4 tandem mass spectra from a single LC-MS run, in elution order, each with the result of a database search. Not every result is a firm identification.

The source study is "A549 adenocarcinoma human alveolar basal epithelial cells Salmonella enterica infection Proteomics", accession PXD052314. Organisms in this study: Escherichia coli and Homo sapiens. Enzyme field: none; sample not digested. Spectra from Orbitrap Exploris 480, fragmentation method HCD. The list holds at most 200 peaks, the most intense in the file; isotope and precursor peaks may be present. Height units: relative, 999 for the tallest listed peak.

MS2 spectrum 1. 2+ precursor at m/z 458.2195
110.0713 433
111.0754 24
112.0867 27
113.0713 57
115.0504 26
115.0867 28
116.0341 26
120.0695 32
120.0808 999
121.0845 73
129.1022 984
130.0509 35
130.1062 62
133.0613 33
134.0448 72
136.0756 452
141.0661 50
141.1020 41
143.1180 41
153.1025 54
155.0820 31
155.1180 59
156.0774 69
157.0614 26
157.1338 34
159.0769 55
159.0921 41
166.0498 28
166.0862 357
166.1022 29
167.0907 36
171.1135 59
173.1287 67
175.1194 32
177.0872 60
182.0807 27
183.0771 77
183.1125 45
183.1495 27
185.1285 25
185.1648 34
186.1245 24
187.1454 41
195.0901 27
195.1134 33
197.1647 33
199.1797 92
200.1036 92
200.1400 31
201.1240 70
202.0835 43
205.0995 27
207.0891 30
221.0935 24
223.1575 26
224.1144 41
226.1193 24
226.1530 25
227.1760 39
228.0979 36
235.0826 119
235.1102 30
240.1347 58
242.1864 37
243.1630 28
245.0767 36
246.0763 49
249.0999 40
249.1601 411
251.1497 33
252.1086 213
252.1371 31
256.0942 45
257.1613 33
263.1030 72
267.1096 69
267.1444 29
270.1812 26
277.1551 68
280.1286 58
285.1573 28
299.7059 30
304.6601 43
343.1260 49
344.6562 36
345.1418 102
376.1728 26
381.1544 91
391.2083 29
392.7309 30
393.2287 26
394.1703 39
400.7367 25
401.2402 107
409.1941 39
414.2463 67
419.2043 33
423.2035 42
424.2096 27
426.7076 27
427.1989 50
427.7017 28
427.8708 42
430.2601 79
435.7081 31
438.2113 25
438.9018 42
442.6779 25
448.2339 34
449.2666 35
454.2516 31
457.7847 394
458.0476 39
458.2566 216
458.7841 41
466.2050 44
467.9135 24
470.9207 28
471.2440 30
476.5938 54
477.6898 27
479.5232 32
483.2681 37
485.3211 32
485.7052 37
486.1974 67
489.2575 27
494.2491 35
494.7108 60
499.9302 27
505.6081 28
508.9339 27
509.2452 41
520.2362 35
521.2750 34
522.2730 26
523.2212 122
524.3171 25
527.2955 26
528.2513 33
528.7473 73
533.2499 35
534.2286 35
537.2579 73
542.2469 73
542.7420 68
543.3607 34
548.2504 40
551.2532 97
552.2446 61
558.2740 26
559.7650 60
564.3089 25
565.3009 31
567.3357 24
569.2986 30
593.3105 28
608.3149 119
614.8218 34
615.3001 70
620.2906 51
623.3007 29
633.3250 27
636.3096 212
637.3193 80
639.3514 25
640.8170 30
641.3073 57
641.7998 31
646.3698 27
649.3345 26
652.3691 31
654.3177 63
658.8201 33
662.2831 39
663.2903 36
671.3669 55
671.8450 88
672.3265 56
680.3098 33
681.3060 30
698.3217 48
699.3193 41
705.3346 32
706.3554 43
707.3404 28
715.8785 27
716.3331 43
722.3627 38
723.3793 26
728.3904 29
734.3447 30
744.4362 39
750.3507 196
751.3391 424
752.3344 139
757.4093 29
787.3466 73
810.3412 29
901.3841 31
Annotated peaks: 166.0862 = y1 +F; 280.1286 = y2 +N; 716.3331 = y6; 200.1036 = b2 +AQ; 466.2050 = b4 +EH; 523.2212 = b5 +G; 636.3096 = b6 +L; 750.3507 = b7 +N; 263.1030 = y2-NH3; 698.3217 = y6-H2O; 183.0771 = b2-NH3; 438.2113 = a4; 608.3149 = a6; 285.1573 = int(GLN); 110.0713 = immonium H; 120.0808 = immonium F; 111.0754 = immonium H 13C; 121.0845 = immonium F 13C; 167.0907 = y1 13C; 699.3193 = y6-H2O 13C
Candidate sequences:
#1 AQEHGLNF: likely, 80%

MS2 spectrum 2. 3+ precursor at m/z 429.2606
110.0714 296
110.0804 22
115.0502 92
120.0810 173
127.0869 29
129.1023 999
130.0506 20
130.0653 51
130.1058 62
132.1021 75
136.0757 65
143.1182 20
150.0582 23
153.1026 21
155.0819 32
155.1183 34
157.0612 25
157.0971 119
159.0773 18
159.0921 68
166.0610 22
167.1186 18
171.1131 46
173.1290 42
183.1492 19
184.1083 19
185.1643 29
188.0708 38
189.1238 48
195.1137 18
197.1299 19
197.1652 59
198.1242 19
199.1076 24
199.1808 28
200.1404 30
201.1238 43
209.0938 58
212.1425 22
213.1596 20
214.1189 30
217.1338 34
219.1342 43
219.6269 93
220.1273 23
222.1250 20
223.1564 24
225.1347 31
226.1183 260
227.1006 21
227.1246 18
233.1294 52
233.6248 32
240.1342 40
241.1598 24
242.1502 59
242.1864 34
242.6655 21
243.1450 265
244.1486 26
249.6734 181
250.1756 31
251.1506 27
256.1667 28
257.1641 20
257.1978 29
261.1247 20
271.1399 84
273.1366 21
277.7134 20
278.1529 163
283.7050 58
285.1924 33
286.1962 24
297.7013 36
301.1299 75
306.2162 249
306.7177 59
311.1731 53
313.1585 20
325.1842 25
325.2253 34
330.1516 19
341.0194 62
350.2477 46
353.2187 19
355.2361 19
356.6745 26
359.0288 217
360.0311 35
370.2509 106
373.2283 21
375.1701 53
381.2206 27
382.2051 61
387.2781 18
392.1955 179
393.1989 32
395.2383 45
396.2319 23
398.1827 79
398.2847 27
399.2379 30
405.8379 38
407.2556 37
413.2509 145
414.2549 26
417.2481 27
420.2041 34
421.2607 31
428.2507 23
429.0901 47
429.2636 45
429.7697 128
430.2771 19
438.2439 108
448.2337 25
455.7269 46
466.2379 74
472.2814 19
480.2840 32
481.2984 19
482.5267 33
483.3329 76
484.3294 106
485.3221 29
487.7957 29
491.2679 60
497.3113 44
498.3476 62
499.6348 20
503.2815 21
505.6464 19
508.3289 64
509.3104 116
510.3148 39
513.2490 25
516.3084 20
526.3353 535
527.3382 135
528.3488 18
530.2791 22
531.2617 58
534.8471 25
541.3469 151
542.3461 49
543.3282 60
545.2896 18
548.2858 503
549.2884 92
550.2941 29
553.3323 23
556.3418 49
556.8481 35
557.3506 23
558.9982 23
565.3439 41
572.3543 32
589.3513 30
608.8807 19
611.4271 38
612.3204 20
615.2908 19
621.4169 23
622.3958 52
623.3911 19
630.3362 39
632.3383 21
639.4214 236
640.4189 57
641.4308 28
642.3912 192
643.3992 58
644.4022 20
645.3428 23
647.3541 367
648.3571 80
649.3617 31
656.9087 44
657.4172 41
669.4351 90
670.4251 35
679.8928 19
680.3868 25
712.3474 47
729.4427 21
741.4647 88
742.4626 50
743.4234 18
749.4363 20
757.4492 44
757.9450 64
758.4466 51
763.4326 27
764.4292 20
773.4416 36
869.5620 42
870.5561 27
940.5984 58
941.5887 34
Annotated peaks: 150.0582 = y1 +M; 278.1529 = y2 +K; 392.1955 = y3 +N; 491.2679 = y4 +V; 548.2858 = y5 +G; 647.3541 = y6 +V; 565.3439 = y10(2+); 157.0971 = b2 +GV; 285.1924 = b3 +K; 413.2509 = b4 +Q; 526.3353 = b5 +L; 639.4214 = b6 +I; 261.1247 = y2-NH3; 375.1701 = y3-NH3; 531.2617 = y5-NH3; 395.2383 = b4-H2O; 198.1242 = b4-H2O(2+); 508.3289 = b5-H2O; 509.3104 = b5-NH3; 622.3958 = b6-NH3; 129.1023 = a2; 257.1978 = a3; 611.4271 = a6; 429.2636 = prec(3+); 185.1643 = int(IV-CO); 213.1596 = int(IV); 214.1189 = int(VN); 242.1502 = int(QL); 243.1450 = int(NK); 256.1667 = int(VGV); 271.1399 = int(GVN); 355.2361 = int(QLI); 399.2379 = int(GVNK); 483.3329 = int(KQLI); 130.1058 = a2 13C; 244.1486 = int(NK) 13C; 393.1989 = y3 13C; 414.2549 = b4 13C; 510.3148 = b5-NH3 13C; 527.3382 = b5 13C; 549.2884 = y5 13C; 550.2941 = y5 13C2; 640.4189 = b6 13C; 648.3571 = y6 13C; 649.3617 = y6 13C2
Candidate sequences:
#1 GVKQLIVGVNKM: confident, 99%
Further peaks fit a co-eluting peptide: GGPYHIGGSPFKAKVTGPRLV [z=5] - 115.0502 = b2; 541.3469 = y5; 642.3912 = y6; 741.4647 = y7; 869.5620 = y8; 940.5984 = y9

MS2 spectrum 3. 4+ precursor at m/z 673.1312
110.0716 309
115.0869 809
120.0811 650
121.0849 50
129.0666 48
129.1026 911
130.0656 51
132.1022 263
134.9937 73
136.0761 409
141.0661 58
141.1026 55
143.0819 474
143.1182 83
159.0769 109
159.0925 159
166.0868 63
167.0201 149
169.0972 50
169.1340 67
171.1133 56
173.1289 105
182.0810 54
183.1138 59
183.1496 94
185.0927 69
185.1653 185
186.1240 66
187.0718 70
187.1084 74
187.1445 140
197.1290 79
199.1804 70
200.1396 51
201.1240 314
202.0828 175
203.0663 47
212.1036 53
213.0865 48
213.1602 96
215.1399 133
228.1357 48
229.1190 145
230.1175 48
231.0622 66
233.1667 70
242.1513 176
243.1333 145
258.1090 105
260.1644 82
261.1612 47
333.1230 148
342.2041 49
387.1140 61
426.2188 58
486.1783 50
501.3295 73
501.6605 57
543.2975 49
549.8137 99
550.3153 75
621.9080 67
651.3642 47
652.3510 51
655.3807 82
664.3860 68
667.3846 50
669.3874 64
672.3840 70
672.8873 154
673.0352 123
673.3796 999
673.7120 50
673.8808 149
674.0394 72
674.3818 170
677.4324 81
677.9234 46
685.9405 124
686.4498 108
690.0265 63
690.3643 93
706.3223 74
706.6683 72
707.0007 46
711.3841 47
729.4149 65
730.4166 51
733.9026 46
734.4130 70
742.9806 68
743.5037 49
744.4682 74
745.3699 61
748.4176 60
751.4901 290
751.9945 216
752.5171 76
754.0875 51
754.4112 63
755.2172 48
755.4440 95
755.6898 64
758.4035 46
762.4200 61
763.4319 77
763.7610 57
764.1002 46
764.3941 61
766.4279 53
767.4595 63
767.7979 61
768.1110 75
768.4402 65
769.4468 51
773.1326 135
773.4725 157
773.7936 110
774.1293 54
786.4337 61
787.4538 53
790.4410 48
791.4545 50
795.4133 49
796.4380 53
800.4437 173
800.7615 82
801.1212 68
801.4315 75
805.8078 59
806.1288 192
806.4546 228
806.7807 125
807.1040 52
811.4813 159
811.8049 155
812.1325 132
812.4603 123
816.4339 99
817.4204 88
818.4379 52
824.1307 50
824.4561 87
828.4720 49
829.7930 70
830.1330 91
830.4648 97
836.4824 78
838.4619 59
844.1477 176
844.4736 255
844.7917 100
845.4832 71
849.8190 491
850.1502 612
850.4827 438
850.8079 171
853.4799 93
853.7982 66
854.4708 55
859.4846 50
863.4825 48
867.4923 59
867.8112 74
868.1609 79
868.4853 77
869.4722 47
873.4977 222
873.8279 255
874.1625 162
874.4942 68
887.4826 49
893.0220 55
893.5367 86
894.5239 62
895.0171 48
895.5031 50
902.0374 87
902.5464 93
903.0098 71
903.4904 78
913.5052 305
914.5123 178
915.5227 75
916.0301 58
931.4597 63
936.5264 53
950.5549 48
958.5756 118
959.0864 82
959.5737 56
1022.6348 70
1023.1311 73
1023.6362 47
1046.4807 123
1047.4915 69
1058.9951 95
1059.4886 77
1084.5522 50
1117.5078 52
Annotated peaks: 132.1022 = y1 +L; 260.1644 = y2 +Q; 751.4901 = y12(2+); 501.3295 = y12(3+); 902.0374 = y14(2+) +WD; 958.5756 = y15(2+) +L; 1022.6348 = y16(2+) +K; 773.1326 = y19(3+) +SSV; 811.4813 = y20(3+) +D; 849.8190 = y21(3+) +D; 873.4977 = y22(3+) +A; 143.0819 = b2 +AA; 258.1090 = b3 +D; 853.4799 = b22(3+); 242.1513 = y2-H2O; 243.1333 = y2-NH3; 685.9405 = y11-H2O(2+); 742.9806 = y12-NH3(2+); 893.0220 = y14-H2O(2+); 893.5367 = y14-NH3(2+); 115.0869 = a2; 230.1175 = a3; 543.2975 = int(KLWD); 120.0811 = immonium F; 159.0925 = immonium W; 121.0849 = immonium F 13C; 501.6605 = y12(3+) 13C; 751.9945 = y12(2+) 13C; 773.4725 = y19(3+) 13C; 850.1502 = y21(3+) 13C; 850.4827 = y21(3+) 13C2; 873.8279 = y22(3+) 13C; 874.1625 = y22(3+) 13C2; 874.4942 = y22(3+) 13C3; 902.5464 = y14(2+) 13C; 1023.1311 = y16(2+) 13C; 1023.6362 = y16(2+) 13C2
Candidate sequences:
#1 AADDSSVKLWDLRKLKNFKTLQL: probable, 90%

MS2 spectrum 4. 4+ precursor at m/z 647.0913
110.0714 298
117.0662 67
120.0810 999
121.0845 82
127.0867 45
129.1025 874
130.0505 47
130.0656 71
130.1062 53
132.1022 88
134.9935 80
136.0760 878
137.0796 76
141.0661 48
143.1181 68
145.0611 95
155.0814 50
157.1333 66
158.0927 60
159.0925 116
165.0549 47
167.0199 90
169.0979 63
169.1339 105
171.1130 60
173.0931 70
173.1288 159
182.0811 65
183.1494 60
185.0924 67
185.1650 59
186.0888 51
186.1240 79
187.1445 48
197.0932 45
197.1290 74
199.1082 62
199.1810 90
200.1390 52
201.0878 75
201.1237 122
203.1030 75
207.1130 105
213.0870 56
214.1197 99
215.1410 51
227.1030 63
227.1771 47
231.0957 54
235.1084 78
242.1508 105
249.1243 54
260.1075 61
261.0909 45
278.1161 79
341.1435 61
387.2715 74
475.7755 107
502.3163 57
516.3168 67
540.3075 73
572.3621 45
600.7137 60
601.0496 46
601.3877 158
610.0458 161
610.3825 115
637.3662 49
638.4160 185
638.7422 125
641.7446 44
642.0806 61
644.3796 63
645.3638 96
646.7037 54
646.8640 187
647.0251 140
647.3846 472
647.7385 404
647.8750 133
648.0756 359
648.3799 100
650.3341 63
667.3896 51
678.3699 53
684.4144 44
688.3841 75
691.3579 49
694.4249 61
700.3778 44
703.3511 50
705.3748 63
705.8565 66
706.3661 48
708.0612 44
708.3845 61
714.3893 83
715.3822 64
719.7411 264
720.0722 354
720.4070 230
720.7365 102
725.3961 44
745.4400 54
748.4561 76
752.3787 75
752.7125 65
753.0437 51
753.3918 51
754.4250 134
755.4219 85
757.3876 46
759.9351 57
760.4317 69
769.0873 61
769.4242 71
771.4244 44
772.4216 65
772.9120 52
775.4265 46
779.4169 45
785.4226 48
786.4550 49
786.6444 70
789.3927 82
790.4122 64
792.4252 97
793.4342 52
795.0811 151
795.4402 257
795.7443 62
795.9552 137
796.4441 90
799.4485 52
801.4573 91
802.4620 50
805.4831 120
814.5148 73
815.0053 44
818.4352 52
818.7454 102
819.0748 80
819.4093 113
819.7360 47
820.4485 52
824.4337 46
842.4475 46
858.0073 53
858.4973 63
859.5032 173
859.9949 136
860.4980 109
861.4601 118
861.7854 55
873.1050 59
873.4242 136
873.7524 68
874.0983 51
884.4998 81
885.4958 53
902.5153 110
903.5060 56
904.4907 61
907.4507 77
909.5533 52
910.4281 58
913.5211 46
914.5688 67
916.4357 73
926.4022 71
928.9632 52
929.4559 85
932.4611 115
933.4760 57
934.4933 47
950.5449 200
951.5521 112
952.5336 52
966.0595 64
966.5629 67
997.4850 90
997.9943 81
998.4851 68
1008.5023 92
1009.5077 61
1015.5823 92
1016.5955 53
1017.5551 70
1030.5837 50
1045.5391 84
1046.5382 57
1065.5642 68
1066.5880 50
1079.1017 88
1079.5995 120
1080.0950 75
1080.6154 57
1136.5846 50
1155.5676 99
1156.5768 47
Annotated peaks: 132.1022 = y1 +L; 667.3896 = y6; 754.4250 = y7 +S; 950.5449 = y9 +PV; 475.7755 = y9(2+); 1065.5642 = y10 +D; 1136.5846 = y11 +A; 650.3341 = y12(2+) +Y; 932.4611 = b8; 1045.5391 = b9 +L; 752.3787 = b20(3+); 818.7454 = b22(3+) +AK; 705.3748 = y13-H2O(2+); 705.8565 = y13-NH3(2+); 818.4352 = y15-H2O(2+); 907.4507 = b16-H2O(2+); 1017.5551 = a9; 110.0714 = immonium H; 120.0810 = immonium F; 136.0760 = immonium Y; 121.0845 = immonium F 13C; 137.0796 = immonium Y 13C; 752.7125 = b20(3+) 13C; 753.0437 = b20(3+) 13C2; 755.4219 = y7 13C; 819.0748 = b22(3+) 13C; 819.4093 = b22(3+) 13C2; 951.5521 = y9 13C; 1046.5382 = b9 13C
Candidate sequences:
#1 TKNNQFQALLQYADPVSAQHAKL: likely, 80%